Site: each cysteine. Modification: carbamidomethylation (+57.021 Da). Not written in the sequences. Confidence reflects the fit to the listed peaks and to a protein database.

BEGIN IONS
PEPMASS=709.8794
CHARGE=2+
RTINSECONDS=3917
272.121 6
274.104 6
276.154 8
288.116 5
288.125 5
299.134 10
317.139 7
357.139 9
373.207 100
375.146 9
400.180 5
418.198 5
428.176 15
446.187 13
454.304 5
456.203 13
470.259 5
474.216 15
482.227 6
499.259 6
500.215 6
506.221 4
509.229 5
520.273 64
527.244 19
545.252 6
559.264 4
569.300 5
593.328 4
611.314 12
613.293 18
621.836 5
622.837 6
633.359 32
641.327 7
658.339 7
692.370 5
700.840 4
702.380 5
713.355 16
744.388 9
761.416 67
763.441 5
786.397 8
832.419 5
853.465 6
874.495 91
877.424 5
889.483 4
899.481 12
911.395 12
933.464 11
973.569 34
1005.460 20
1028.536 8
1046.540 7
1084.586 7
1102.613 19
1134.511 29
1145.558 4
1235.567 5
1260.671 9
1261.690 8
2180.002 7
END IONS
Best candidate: ASGTEVIQLFPEK, probability 99%
Calculated mass: 1417.7453 Da
Intensity explained: 64%
Cleavages seen: 9 of 12
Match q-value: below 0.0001
Order not fixed by the main ion series: A1-S2, G3-T4, E12-K13
Assigned peaks:
ion	m/z
y3	373.207
y7	874.495
y6	761.416
y4	520.273
y8	973.569
y5	633.359
b6-H2O	527.244
y9	1102.613
b5-H2O	428.176
b5	446.187
b9	899.481
b4-H2O	299.134
y6-NH3	744.388
y11	1260.671
b10-H2O	1028.536
y2	276.154
b8	786.397
b7	658.339
b10	1046.540
b6	545.252
EVIQ internal	470.259
y11-H2O(2+)	621.836
VIQL internal	454.304
GTE internal	288.116
y10-H2O(2+)	593.328

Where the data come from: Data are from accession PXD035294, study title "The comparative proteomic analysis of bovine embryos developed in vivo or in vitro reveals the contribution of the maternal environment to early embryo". The sample under study is from Bos taurus. The digesting enzyme was trypsin. Instrument used: timsTOF.